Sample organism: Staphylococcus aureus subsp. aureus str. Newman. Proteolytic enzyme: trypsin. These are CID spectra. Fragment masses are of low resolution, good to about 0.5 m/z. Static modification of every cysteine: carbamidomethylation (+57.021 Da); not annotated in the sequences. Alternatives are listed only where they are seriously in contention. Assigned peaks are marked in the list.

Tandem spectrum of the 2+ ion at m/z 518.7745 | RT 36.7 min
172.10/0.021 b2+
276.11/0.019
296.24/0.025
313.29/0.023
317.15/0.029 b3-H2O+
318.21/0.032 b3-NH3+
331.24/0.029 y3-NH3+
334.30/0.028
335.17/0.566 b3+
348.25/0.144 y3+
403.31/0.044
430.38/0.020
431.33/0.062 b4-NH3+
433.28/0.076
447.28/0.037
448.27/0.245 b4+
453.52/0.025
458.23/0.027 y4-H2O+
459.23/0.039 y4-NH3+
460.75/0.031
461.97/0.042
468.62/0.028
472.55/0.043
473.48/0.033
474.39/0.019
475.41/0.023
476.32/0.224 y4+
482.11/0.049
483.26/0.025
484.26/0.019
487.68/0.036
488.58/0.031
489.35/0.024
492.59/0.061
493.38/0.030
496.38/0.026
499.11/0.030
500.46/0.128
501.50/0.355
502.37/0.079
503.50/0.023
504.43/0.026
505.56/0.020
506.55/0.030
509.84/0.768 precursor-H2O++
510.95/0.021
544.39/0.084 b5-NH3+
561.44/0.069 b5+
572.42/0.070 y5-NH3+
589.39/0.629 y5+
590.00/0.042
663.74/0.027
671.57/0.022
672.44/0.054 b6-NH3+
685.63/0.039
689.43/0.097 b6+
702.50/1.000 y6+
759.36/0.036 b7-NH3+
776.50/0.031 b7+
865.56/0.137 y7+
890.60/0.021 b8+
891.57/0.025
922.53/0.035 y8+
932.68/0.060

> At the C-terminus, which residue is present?
Lysine [K].

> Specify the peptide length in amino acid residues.
It has 9 residues.

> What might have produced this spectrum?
{"NGYILQSNK": "99%"}

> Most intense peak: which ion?
For m/z 702.50, the assignment is y6+: the last 6 residues (ILQSNK), charge 1+.

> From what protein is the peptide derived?
Uncharacterized protein (NWMN_1739, A0A0H3KDJ8), residues 107 to 115.